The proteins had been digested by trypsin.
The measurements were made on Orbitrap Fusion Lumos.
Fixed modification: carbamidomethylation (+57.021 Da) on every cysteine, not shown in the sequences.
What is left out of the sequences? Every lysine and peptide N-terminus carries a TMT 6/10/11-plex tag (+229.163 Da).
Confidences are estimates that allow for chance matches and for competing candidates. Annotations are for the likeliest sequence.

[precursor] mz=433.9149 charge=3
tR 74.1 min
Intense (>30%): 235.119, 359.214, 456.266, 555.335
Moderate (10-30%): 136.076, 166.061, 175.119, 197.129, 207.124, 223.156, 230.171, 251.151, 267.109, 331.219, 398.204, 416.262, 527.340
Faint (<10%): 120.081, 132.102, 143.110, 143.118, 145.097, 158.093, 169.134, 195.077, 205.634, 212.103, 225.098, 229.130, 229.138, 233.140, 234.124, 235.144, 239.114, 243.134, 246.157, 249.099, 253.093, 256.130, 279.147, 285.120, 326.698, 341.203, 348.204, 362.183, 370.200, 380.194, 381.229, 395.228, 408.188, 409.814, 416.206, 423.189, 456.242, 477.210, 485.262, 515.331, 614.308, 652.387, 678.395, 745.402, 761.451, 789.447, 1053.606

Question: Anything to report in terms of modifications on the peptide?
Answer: No, none to report.

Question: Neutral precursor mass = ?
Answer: A neutral mass of 1298.723 Da follows from (m/z − 1.00728) × 3.

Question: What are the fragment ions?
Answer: 132.10 -> y1 | 169.13 -> int PV-CO | 197.13 -> int PV | 207.12 -> int PH-CO | 223.16 -> int HL-CO | 230.17 -> tag ion | 235.12 -> int PH | 239.11 -> int HE-CO | 243.13 -> y2-H2O | 249.10 -> int HE-H2O | 251.15 -> int HL | 267.11 -> int HE | 331.22 -> a1 | 348.20 -> int PHL | 359.21 -> b1 | 380.19 -> y3-H2O | 395.23 -> b5^2 | 398.20 -> y3 | 456.27 -> b2 | 485.26 -> int PHLH | 527.34 -> a3 | 555.34 -> b3 | 614.31 -> int PHLHE | 652.39 -> b4 | 745.40 -> y6 | 761.45 -> a5 | 789.45 -> b5

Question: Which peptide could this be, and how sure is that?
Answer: EPVPHLHEL (firm)